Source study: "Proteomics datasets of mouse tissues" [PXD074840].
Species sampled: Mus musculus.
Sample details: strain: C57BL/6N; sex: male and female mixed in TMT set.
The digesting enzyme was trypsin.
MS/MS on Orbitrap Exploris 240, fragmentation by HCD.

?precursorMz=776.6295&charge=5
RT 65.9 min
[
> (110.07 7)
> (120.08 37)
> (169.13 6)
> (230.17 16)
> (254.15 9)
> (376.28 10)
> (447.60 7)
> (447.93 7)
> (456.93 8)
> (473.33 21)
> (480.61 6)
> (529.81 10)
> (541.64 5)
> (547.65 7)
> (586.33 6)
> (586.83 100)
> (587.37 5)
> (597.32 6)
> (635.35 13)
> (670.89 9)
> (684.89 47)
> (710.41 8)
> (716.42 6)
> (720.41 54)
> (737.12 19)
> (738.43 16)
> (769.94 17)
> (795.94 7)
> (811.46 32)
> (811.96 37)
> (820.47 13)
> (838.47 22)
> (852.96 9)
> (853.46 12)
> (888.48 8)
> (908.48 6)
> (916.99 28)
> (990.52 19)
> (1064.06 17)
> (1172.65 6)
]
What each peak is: y1 (376.28) | y2 (473.33) | y3 (587.37) | y4 (716.42) | y9^2 (738.43) | y10^2 (795.94) | y11^2 (852.96) | y12^2 (888.48) | y13^2 (916.99) | y14^2 (990.52) | y15^2 (1064.06) | b6^2 (529.81) | b7 (1172.65) | b7^2 (586.83) | b8^2 (635.35) | b9^2 (684.89) | b10^2 (720.41) | b11^2 (769.94) | b12^2 (820.47) | y13-17^2 (908.48) | b12-18^2 (811.46) | imm. F (120.08) | cleaved tag (230.17) | b12-18^2 iso1 (811.96) | y11^2 iso1 (853.46)
Proposed sequence: (tmt)-K(tmt)GPGMENPVAVTIFFGANDSSLK(tmt)DENPK(tmt)
P(correct): 99%
Elemental formula: C162[13C]16H284N38[15N]4O51S | Mass error: +1.3 ppm | Backbone bonds with an ion: 18 of 27 | From protein: Isoamyl acetate-hydrolyzing esterase 1 homolog (Iah1, Q9DB29) | Location: 72-99 | Observed mass: 3878.111 Da | Order taken from the database: K1-E6, S20-D24